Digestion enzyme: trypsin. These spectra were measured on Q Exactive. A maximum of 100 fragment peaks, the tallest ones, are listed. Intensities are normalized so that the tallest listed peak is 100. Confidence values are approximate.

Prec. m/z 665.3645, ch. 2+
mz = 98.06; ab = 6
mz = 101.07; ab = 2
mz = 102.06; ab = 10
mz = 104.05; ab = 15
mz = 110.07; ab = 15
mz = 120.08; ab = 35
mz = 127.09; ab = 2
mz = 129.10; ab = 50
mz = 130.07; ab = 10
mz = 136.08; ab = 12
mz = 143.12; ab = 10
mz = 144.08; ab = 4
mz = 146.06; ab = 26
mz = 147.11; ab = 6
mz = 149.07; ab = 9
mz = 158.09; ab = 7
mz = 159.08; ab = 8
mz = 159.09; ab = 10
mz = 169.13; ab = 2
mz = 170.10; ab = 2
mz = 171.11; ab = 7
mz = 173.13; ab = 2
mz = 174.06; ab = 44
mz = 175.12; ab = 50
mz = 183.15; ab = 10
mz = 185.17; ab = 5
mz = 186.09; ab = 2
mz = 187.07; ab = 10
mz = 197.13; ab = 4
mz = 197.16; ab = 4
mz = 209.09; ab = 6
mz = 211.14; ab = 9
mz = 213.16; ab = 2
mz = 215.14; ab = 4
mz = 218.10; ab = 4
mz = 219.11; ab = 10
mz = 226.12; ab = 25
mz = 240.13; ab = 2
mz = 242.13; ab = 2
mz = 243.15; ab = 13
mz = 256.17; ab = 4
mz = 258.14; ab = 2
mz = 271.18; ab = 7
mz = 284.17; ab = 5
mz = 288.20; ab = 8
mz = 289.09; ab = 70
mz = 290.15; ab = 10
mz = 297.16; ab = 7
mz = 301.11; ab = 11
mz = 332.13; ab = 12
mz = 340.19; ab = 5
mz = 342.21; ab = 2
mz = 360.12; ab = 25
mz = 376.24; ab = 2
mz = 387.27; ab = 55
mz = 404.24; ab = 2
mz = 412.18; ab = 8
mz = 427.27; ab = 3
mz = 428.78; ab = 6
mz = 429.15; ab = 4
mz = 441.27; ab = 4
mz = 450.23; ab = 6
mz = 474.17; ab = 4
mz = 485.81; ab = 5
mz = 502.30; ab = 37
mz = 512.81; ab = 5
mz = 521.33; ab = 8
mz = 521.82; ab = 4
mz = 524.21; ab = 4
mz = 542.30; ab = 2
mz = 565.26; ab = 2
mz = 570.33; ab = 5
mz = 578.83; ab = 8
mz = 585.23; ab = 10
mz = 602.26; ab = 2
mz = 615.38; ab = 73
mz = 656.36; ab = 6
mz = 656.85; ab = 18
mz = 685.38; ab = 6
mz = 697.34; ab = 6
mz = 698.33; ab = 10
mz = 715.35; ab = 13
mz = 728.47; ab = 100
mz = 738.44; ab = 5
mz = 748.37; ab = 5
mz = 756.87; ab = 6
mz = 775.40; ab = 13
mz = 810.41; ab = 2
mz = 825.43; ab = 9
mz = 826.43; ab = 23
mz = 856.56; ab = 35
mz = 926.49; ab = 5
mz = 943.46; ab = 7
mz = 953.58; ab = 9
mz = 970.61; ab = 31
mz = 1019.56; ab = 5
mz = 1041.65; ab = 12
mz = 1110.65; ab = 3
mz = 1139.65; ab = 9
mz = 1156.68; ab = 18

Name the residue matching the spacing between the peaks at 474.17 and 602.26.
The observed gap, 128.09, agrees with the residue mass of lysine (K), 128.09.

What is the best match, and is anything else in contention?
[+42.0106]-MDANKLIDVLR
Probability: 99%
Other candidates: nothing close

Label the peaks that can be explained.
imm(M) at 104.05; a_1 at 146.06; y_1-NH3 at 158.09; internal DA-CO at 159.08; b_1 at 174.06; y_1 at 175.12; internal VL-CO at 185.17; internal AN at 186.09; internal DA at 187.07; internal VL at 213.16; internal NK at 243.15; y_2-NH3 at 271.18; y_2 at 288.20; b_2 at 289.09; internal DAN at 301.11; a_3 at 332.13; internal LID at 342.21; b_3 at 360.12; y_3 at 387.27; internal ANKL at 427.27; y_7 2+ at 428.78; internal LIDV at 441.27; b_4 at 474.17; y_8 2+ at 485.81; y_4 at 502.30; y_9-NH3 2+ at 512.81; y_9 2+ at 521.33; y_10-NH3 2+ at 570.33; y_10 2+ at 578.83; b_5-NH3 at 585.23; b_5 at 602.26; y_5 at 615.38; p-H2O 2+ at 656.36; p-NH3 2+ at 656.85; b_6-H2O at 697.34; b_6-NH3 at 698.33; b_6 at 715.35; y_6 at 728.47; y_7 at 856.56; b_8 at 943.46; y_8-NH3 at 953.58; y_8 at 970.61; y_9 at 1041.65; y_10-NH3 at 1139.65; y_10 at 1156.68

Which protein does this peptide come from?
Importin N-terminal domain-containing protein (DPMN_100118, A0A9D4LGQ8), residues 1 to 11.

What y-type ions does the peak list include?
y1, y2, y3, y4, y5, y6, y7, y8, y9 and y10.

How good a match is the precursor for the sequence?
The mass error is +1.7 ppm, as the calculated m/z is 665.3634.

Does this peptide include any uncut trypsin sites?
1, on the C-terminal side of K5.